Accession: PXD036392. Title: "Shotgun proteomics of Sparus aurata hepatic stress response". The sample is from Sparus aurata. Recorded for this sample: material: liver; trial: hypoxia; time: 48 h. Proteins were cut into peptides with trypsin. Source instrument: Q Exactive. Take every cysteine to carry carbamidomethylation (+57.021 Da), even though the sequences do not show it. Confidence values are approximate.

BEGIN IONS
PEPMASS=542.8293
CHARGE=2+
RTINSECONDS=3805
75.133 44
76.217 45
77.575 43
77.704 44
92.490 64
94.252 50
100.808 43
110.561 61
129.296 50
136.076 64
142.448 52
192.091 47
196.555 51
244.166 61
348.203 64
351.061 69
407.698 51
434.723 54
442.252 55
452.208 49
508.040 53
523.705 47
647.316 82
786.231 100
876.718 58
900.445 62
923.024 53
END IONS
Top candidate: WIAAKTGLPK
Confidence: about even, 60%
Competing matches: none in contention
Peak labels:
m/z 244.166: y2
m/z 442.252: b4